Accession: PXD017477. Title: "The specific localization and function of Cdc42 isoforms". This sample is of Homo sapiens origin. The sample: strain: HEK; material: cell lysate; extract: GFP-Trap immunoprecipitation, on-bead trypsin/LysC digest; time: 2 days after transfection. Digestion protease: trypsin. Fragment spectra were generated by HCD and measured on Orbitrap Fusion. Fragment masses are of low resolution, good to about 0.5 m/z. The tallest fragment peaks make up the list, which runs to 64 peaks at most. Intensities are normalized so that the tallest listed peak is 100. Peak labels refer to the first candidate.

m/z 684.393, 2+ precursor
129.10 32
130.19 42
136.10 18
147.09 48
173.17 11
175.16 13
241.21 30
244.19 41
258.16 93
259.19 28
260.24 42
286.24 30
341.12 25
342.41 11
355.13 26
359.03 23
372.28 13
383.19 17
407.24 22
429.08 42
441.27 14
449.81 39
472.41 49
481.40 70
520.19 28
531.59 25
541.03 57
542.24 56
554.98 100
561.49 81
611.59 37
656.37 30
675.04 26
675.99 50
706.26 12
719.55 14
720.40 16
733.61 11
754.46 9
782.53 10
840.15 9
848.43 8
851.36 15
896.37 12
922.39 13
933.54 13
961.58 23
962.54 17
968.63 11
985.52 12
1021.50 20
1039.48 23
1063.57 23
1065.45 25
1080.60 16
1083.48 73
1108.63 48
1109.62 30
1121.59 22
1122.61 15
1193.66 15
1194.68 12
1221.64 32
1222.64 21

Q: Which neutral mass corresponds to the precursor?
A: In daltons, 1366.771, from (m/z − 1.00728) × 2.

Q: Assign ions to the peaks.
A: y1 +K = 147.09, y2 +L = 260.24, y3 +F = 407.24, y7 = 719.55, y8 +E = 848.43, y9 +H = 985.52, b3 +ILR = 383.19, b4 +H = 520.19, b6 +EG = 706.26, b9 +PSA = 961.58, b9++ = 481.40, b10 +F = 1108.63, b10++ = 554.98, b11 +L = 1221.64, b11++ = 611.59, y1-H2O = 129.10, a3 = 355.13, b9 isotope = 962.54, b10 isotope = 1109.62, b11 isotope = 1222.64

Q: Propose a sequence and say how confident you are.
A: ILRHEGPSAFLK
Estimated confidence: 99%

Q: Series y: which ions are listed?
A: y1, y2, y3, y7, y8 and y9.

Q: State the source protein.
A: Mitochondrial glutamate carrier 1 (SLC25A22, Q9H936), residues 275 to 286.